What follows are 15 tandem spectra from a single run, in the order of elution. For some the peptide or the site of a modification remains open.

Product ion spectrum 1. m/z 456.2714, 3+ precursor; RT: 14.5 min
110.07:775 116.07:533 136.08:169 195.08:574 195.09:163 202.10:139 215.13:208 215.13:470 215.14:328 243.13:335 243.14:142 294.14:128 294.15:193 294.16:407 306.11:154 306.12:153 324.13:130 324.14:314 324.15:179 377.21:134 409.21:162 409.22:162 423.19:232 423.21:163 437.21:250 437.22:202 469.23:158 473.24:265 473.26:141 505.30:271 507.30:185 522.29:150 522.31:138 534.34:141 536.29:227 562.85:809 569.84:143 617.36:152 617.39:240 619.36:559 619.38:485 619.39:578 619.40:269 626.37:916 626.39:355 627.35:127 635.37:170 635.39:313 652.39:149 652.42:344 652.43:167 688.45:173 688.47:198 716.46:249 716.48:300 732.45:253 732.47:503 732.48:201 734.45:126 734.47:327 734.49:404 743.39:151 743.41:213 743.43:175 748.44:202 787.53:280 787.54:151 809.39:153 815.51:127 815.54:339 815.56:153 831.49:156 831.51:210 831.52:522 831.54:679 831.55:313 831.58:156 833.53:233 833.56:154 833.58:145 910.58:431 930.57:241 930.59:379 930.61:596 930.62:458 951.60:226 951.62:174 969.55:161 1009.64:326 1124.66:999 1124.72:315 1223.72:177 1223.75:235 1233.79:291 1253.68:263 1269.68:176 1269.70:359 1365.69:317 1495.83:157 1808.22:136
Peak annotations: {"110.07": "imm H", "116.07": "y1", "215.14": "a2", "243.14": "b2", "294.16": "internal-GHV", "306.12": "internal-EGH-H2O", "324.13": "internal-EGH", "409.22": "a4", "437.21": "b4", "505.30": "y4-NH3", "522.31": "y4", "534.34": "y9²⁺", "536.29": "b5", "562.85": "y10²⁺", "617.36": "b6-H2O", "619.36": "y5", "626.37": "b11²⁺", "627.35": "y11²⁺", "635.37": "b6", "732.45": "y6", "748.44": "b7", "831.52": "y7", "930.59": "y8", "1124.66": "y10", "1253.68": "y11"}
Sequence: IEGHVVIPRIHP
Assignment confidence: 98%
Bonds covered: 9 of 11

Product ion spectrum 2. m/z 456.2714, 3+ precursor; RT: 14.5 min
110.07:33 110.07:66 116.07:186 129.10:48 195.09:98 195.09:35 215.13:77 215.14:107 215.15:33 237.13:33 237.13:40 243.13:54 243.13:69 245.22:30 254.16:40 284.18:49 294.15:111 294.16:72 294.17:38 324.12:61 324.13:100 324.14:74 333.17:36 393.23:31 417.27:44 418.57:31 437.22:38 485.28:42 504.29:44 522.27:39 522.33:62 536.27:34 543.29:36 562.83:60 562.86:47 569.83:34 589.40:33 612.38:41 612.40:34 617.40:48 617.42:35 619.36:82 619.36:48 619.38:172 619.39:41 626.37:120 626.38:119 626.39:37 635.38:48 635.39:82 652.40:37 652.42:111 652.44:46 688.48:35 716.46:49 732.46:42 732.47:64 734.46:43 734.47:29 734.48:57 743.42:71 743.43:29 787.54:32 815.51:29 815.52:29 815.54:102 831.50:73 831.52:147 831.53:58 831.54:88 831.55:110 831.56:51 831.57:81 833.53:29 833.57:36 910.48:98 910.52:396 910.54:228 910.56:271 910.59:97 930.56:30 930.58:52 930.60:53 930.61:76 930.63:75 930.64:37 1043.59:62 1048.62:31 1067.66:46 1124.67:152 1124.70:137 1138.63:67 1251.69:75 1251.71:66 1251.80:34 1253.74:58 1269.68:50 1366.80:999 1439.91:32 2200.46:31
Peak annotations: {"110.07": "imm H", "116.07": "y1", "215.14": "a2", "243.13": "b2", "418.57": "y11³⁺", "437.22": "b4", "522.33": "y4", "536.27": "b5", "562.83": "y10²⁺", "619.36": "y5", "626.37": "b11²⁺", "635.38": "b6", "732.46": "y6", "831.52": "y7", "930.60": "y8", "1067.66": "y9", "1124.67": "y10", "1251.71": "b11", "1253.74": "y11", "1366.80": "parent"}
Sequence: IEGHVVIPRIHP
Assignment confidence: 98%
Bonds covered: 9 of 11

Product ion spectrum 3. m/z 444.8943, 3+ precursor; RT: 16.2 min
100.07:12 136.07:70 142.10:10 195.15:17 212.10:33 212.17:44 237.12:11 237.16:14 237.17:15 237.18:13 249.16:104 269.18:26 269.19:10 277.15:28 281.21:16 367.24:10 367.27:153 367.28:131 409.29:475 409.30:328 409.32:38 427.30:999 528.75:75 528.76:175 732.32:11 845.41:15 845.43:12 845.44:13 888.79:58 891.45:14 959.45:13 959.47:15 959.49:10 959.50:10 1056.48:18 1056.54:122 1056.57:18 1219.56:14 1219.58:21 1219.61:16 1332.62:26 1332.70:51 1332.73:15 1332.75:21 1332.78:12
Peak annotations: {"237.12": "y2", "249.16": "a2", "277.15": "b2", "528.76": "y9²⁺", "732.32": "y6", "845.41": "y7", "959.45": "y8", "959.49": "b8", "1056.48": "y9", "1219.58": "y10"}
Sequence: LYPNIDKDHAF
Assignment confidence: 90%
Bonds covered: 7 of 10

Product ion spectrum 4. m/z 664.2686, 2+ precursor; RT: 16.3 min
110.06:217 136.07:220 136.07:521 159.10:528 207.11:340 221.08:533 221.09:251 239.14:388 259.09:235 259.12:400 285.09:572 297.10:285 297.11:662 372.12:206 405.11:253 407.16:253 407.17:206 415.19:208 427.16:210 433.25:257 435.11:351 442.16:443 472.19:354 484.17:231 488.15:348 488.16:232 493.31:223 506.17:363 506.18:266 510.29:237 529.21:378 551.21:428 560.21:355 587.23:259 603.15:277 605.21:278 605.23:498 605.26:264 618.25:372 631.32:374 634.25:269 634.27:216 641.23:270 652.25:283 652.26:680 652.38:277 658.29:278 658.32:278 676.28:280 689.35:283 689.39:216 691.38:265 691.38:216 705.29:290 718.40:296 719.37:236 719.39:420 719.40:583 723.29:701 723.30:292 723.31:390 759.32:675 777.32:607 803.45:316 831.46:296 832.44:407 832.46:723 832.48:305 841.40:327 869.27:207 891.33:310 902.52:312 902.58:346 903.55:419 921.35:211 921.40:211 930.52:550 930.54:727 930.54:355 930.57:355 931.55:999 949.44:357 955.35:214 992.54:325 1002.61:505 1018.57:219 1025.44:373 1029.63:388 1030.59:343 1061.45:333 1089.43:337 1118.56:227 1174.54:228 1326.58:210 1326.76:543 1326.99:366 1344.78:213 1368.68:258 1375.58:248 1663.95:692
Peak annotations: {"221.08": "y2", "407.16": "y3", "435.11": "b4", "442.16": "b5-CH4SO", "488.15": "b5-H2O", "506.17": "b5", "551.21": "y5", "587.23": "b6-H2O", "605.23": "b6", "634.25": "y6-H2O", "652.26": "y6", "676.28": "b7", "705.29": "y7-H2O", "723.29": "y7", "759.32": "b8-H2O", "777.32": "b8", "921.35": "b10", "1089.43": "b11-H2O"}
Sequence: DDGM[Oxidation]AVATGSWDS
Assignment confidence: 99%
Bonds covered: 7 of 12

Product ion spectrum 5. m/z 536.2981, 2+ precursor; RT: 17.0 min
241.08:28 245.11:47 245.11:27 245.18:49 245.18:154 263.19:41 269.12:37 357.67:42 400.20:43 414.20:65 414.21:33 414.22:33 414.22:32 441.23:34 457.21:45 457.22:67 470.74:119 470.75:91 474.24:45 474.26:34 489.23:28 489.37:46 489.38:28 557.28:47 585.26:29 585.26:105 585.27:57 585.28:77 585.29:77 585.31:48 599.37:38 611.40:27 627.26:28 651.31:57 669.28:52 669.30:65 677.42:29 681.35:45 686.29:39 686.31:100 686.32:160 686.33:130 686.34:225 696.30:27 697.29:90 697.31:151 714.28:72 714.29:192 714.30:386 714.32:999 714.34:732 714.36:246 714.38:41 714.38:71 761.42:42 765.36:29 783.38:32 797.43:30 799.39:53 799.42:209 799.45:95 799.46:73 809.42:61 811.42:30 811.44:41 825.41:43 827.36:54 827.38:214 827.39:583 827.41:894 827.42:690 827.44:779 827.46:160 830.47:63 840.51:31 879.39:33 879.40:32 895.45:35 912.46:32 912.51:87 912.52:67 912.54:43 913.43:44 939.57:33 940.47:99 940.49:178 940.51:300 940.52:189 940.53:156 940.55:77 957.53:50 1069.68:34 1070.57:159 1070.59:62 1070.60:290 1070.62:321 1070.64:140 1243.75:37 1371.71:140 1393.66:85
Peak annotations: {"245.18": "y2", "269.12": "b2-NH3", "357.67": "b6²⁺", "400.20": "b3", "414.21": "b7²⁺", "457.21": "b4", "470.74": "b8²⁺", "557.28": "a5", "585.27": "b5", "686.32": "a6", "696.30": "b6-H2O", "697.29": "b6-NH3", "714.32": "b6", "799.42": "a7", "809.42": "b7-H2O", "827.41": "b7", "940.49": "b8"}
Sequence: RENGQEILL
Assignment confidence: 90%
Bonds covered: 6 of 8

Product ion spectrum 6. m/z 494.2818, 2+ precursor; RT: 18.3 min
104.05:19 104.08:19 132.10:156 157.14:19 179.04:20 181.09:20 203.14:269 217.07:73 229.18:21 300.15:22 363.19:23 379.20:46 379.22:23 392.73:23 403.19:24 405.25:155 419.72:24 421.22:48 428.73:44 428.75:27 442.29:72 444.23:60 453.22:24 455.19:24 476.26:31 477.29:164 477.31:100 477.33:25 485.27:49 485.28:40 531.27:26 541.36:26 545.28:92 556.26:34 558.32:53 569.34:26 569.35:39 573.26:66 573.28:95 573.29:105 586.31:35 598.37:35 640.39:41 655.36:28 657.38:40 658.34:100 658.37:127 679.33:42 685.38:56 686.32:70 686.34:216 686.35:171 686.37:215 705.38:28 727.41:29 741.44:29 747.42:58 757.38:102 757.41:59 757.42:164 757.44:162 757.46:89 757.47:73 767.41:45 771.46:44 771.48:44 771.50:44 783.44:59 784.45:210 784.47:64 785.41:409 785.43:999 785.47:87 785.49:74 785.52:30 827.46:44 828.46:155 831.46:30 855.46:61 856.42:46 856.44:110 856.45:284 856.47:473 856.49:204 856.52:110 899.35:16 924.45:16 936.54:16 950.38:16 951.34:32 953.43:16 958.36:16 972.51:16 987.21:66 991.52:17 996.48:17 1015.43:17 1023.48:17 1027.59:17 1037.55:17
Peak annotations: {"132.10": "y1", "203.14": "y2", "217.07": "b2", "419.72": "b8-H2O²⁺", "428.73": "b8²⁺", "444.23": "b4", "485.27": "parent-H2O²⁺", "556.26": "b5-NH3", "573.26": "b5", "658.34": "a6", "686.34": "b6", "757.42": "a7", "767.41": "b7-H2O", "771.48": "y7", "785.41": "b7", "828.46": "a8", "856.45": "b8"}
Sequence: SEARELVAL
Assignment confidence: 90%
Bonds covered: 6 of 8

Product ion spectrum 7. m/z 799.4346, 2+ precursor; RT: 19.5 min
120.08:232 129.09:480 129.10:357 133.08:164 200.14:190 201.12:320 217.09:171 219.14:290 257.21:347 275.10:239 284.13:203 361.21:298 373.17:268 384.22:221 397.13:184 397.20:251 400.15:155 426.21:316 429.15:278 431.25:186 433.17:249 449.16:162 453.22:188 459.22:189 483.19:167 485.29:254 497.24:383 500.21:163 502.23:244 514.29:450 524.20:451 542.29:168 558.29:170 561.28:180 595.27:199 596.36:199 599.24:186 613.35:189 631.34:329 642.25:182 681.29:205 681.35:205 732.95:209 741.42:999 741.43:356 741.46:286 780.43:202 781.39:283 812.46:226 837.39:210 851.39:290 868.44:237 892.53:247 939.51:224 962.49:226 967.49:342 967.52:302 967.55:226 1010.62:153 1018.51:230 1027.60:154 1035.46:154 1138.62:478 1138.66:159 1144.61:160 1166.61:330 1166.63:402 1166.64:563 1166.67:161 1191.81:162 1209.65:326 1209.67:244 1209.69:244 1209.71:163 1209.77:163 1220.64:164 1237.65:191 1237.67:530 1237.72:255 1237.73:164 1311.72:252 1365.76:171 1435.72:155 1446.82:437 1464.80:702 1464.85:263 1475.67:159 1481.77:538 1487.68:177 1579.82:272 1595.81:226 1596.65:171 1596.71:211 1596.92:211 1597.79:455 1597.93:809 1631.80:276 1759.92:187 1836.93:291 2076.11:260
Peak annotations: {"361.21": "y3", "497.24": "b4-NH3", "514.29": "b4", "542.29": "y5-H2O", "613.35": "b5", "631.34": "y6", "741.42": "b6", "939.51": "a8", "967.49": "b8", "1138.62": "a10", "1166.61": "b10", "1209.65": "a11", "1220.64": "b11-NH3", "1237.65": "b11", "1365.76": "b12", "1446.82": "b13-H2O", "1464.80": "b13"}
Sequence: [Acetyl]-AMLRVQPEAQAKVD
Assignment confidence: 99%
Bonds covered: 8 of 13

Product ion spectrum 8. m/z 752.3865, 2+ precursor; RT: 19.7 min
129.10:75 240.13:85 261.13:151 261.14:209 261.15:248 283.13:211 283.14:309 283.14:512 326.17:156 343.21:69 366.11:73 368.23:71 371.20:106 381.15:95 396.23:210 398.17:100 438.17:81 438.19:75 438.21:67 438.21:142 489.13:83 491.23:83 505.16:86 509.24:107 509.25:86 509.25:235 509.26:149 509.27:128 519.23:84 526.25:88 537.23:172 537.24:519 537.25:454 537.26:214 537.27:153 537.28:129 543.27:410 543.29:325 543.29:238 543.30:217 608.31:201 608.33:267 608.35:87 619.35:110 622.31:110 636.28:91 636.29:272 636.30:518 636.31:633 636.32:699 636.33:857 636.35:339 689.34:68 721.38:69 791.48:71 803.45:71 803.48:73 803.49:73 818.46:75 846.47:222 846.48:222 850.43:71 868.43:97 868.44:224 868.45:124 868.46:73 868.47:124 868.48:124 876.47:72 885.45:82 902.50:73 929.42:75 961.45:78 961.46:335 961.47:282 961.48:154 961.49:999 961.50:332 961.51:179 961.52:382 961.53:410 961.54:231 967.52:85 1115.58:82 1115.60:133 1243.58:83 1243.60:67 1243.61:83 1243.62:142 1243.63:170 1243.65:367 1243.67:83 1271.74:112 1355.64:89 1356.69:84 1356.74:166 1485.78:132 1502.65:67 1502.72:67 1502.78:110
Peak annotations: {"261.15": "y2", "371.20": "y3-H2O", "509.25": "a6", "519.23": "b6-H2O", "526.25": "y5-NH3", "537.24": "b6", "543.27": "y5", "608.31": "a7", "622.31": "b13²⁺", "636.31": "b7", "818.46": "a9", "846.47": "b9", "850.43": "y8-H2O", "868.44": "y8", "961.47": "b10", "967.52": "y9", "1115.58": "b12", "1243.61": "b13", "1356.69": "b14"}
Sequence: VGGDHAVPLDPGQLE
Assignment confidence: 99%
Bonds covered: 7 of 14

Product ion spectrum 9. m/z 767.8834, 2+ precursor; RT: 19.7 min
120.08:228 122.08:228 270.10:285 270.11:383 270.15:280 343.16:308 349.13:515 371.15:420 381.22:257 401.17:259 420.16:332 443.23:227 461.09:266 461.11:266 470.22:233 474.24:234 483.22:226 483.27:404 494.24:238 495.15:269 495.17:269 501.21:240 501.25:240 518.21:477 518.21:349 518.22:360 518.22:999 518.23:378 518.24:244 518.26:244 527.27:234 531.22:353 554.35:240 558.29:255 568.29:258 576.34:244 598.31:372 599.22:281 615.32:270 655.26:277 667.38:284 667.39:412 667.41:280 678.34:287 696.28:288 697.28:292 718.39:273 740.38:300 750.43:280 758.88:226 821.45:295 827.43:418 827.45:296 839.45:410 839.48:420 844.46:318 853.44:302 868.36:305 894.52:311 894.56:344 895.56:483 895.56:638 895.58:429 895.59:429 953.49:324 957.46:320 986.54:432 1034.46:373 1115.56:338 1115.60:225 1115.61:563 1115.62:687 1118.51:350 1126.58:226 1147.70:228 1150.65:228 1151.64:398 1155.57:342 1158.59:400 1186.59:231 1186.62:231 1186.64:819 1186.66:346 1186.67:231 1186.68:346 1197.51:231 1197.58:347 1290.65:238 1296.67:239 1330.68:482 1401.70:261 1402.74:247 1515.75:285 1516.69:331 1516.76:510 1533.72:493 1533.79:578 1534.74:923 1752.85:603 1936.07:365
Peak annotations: {"120.08": "imm F", "349.13": "y3", "420.16": "y4", "531.22": "y5-H2O", "558.29": "b11²⁺", "667.38": "b7", "696.28": "y6", "750.43": "b8-H2O", "758.88": "parent-H2O²⁺", "821.45": "b9-H2O", "839.45": "b9", "868.36": "y8", "986.54": "b10", "1115.56": "b11", "1158.59": "a12", "1186.62": "b12", "1402.74": "b14", "1534.74": "parent"}
Sequence: VKGPDGLTAFEATDN
Assignment confidence: 90%
Bonds covered: 6 of 14

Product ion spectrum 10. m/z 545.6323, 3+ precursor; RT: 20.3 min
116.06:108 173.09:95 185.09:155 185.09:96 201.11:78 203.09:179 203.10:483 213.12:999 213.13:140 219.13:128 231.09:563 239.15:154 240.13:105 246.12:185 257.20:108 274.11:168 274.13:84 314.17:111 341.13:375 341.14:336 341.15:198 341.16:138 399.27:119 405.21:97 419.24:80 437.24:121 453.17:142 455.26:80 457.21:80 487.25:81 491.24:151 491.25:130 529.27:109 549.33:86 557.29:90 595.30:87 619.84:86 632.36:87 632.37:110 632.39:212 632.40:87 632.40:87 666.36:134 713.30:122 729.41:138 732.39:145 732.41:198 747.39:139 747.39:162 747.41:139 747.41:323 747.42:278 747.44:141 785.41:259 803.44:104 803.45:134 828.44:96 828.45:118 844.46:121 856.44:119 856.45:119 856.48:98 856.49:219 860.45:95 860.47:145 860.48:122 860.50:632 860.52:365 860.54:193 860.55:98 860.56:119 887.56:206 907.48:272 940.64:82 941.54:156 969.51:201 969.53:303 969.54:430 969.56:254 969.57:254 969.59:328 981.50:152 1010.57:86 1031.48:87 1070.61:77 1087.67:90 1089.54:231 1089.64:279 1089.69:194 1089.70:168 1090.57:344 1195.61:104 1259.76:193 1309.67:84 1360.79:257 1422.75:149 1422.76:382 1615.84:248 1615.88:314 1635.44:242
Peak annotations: {"213.12": "y2", "314.17": "b3", "666.36": "y6", "785.41": "b7", "828.45": "a8", "856.44": "b8", "941.54": "a9", "969.53": "b9", "1195.61": "b11", "1309.67": "b12", "1422.75": "b13"}
Sequence: IAEVEKDAIPENLPP
Assignment confidence: 90%
Bonds covered: 7 of 14

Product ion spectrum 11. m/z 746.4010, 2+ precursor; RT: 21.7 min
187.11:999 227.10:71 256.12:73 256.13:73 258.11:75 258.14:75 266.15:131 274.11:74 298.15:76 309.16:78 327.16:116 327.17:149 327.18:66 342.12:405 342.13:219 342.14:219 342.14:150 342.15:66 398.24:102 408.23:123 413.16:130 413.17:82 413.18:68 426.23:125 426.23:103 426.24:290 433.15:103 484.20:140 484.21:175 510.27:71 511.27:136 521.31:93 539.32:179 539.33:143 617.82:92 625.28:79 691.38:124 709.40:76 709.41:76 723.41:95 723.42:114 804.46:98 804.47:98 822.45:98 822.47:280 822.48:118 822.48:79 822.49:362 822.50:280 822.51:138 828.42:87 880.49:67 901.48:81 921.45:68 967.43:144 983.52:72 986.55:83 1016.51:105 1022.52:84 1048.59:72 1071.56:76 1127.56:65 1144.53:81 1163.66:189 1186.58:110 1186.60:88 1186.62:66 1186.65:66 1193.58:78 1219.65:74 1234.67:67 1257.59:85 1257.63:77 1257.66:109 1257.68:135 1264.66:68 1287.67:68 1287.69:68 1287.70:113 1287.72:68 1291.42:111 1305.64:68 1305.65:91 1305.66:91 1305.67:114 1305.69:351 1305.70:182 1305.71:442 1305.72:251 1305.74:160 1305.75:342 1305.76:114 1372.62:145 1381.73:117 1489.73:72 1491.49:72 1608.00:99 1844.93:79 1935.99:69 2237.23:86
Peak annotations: {"187.11": "y2", "258.14": "y3", "521.31": "b6-H2O", "539.32": "b6", "723.41": "b8", "804.46": "b9-H2O", "822.47": "b9", "1048.59": "b11", "1287.67": "b14-H2O", "1305.67": "b14"}
Sequence: LPGTAVPSVPEDAAPA
Assignment confidence: 90%
Bonds covered: 6 of 15

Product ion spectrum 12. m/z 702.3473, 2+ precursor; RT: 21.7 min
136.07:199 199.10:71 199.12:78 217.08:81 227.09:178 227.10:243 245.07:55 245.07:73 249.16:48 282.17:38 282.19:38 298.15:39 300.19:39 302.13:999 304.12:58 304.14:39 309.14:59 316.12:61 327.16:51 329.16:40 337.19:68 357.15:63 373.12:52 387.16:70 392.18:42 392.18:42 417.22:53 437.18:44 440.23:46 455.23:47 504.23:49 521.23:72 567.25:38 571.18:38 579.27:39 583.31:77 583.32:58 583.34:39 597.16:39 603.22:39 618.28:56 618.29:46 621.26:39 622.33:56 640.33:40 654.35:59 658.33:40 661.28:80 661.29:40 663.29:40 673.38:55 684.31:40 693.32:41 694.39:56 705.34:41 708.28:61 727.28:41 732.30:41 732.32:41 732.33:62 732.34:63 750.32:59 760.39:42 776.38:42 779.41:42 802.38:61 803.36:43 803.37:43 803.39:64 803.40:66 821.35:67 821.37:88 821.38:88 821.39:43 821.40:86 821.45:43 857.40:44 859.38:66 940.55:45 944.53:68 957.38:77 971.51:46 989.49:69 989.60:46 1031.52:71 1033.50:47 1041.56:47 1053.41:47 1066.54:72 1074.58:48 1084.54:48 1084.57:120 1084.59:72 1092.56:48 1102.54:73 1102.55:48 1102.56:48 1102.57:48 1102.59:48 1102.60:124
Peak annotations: {"136.07": "imm Y", "249.16": "a2", "302.13": "y3", "387.16": "internal-DEAA", "392.18": "b3", "521.23": "b4", "583.31": "y6", "654.35": "y7", "663.29": "b6", "693.32": "parent-H2O²⁺", "732.32": "b7-H2O", "750.32": "b7", "803.36": "b8-H2O", "821.37": "b8", "989.49": "b10", "1084.54": "b11-H2O", "1102.54": "b11"}
Sequence: YLDEAASAPAIPEG
Assignment confidence: 99%
Bonds covered: 7 of 13

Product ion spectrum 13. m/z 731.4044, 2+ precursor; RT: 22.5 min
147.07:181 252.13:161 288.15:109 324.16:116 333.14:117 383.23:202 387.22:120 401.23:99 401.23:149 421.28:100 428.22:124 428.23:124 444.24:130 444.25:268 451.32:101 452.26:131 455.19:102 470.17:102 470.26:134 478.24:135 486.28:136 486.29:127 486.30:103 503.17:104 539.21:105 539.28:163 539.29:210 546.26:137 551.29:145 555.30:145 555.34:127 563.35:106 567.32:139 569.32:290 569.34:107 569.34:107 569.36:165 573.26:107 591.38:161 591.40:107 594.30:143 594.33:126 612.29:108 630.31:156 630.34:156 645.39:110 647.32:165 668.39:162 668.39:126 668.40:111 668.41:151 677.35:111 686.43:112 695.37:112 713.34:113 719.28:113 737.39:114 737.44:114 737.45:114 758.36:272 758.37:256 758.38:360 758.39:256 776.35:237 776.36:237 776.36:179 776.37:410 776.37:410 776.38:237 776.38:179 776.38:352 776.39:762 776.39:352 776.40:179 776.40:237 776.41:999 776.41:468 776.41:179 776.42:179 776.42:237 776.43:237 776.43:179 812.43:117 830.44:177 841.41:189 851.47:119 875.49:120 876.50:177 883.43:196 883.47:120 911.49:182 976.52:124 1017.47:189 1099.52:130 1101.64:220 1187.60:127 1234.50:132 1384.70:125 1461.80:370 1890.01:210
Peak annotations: {"288.15": "b3", "387.22": "b4", "486.29": "b5", "569.34": "b6-H2O", "668.40": "b7-H2O", "686.43": "b7", "758.37": "y8-H2O", "776.38": "y8", "976.52": "y10", "1461.80": "parent"}
Sequence: LSSVVTVPSSSLGTQ
Assignment confidence: 90%
Bonds covered: 4 of 14

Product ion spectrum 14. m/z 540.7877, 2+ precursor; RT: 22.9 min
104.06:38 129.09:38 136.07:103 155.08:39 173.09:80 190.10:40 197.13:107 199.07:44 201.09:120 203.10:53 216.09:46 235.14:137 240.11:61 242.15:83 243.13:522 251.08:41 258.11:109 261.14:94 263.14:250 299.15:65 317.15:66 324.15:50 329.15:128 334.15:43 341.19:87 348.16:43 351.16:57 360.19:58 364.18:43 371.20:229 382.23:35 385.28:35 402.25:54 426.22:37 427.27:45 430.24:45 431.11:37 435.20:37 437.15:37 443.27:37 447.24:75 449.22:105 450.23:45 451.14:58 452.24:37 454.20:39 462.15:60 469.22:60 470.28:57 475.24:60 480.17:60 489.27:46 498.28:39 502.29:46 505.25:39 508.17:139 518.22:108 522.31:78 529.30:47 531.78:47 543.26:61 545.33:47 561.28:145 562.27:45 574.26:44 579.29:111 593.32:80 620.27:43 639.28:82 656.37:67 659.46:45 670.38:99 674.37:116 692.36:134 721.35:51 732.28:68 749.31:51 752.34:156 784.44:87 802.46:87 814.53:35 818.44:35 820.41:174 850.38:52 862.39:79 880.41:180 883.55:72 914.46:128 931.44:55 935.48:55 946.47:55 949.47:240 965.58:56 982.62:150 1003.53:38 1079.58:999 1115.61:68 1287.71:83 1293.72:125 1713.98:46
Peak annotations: {"235.14": "a2", "243.13": "y2-H2O", "261.14": "y2", "263.14": "b2", "317.15": "internal-TTN", "364.18": "b3", "371.20": "y3-H2O", "447.24": "b4-H2O", "502.29": "y4", "531.78": "parent-H2O²⁺", "561.28": "b5-H2O", "562.27": "b5-NH3", "579.29": "b5", "674.37": "b6-H2O", "692.36": "b6", "818.44": "y7", "820.41": "b7", "931.44": "b8-H2O", "949.47": "b8"}
Sequence: VYTTNIQEL
Assignment confidence: 90%
Bonds covered: 6 of 8

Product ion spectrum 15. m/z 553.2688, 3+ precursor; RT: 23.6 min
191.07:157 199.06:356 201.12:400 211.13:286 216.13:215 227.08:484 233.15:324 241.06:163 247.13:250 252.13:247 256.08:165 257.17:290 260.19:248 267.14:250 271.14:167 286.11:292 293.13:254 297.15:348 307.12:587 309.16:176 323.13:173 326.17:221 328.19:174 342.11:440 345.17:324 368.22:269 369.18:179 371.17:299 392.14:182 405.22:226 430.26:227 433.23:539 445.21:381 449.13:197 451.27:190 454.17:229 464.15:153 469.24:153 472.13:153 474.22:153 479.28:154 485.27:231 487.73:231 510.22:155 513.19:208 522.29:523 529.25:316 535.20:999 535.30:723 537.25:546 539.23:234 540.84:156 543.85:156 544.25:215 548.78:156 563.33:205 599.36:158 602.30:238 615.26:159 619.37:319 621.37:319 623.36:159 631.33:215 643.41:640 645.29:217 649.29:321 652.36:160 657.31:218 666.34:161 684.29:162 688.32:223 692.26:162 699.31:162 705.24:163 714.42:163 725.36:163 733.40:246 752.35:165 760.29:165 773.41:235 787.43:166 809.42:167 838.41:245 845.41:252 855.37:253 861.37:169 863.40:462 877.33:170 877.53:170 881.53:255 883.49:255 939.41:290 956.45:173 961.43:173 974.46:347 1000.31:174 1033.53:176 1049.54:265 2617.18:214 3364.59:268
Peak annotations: {"233.15": "y2", "371.17": "y8²⁺", "602.30": "b6", "684.29": "y7", "855.37": "y9", "956.45": "b10-H2O", "974.46": "b10"}
Sequence: NVSTISSNNGCHPGGLT
Assignment confidence: 65%
Other contenders: other, 35%

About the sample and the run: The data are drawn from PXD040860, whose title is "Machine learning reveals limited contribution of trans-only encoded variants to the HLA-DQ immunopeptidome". The biological source of the sample is Homo sapiens. Conditions of this sample: run type: fraction series; strain: IHW09075; material: HLA-homozygous B lymphoblastoid cells; medium: RPMI with 15% fetal bovine serum and sodium pyruvate; extract: HLA-DQ-bound peptides (SPVL3 antibody affinity eluate); fraction: RP-HPLC fraction 20. The peptides went into the measurement without being digested by a protease. Analysis was carried out on TripleTOF 5600.